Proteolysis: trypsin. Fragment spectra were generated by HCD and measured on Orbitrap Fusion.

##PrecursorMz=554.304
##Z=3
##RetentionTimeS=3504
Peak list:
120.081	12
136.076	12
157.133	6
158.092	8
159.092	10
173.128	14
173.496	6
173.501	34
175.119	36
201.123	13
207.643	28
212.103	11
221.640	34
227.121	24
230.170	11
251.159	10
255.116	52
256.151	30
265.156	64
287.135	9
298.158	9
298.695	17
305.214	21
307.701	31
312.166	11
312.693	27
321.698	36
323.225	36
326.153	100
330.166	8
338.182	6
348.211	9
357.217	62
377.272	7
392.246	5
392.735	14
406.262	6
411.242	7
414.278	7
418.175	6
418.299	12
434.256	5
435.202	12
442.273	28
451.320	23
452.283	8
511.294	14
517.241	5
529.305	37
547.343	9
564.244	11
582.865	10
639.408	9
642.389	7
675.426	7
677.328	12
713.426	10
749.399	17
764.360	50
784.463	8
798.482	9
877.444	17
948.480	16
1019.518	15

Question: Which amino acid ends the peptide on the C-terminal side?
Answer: R = arginine.

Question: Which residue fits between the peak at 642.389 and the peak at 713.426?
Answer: It works out to 71.037, which fits alanine (A) (residue mass 71.037).

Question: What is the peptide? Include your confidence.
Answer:
- (tmtpro)-HSLAAISLEMER (prob. 99%)

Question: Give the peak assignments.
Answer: 175.119 (y1); 435.202 (y3); 564.244 (y4); 677.328 (y5); 764.360 (y6); 877.444 (y7); 948.480 (y8); 1019.518 (y9); 442.273 (b1); 221.640 (b1(2+)); 529.305 (b2); 265.156 (b2(2+)); 642.389 (b3); 321.698 (b3(2+)); 713.426 (b4); 357.217 (b4(2+)); 784.463 (b5); 392.735 (b5(2+)); 158.092 (y1-NH3); 287.135 (y2-NH3); 418.175 (y3-NH3); 330.166 (y5-H2O(2+)); 511.294 (b2-H2O); 256.151 (b2-H2O(2+)); 312.693 (b3-H2O(2+)); 348.211 (b4-H2O(2+)); 414.278 (a1); 173.128 (int. SL-CO); 201.123 (int. SL); 305.214 (intact tag)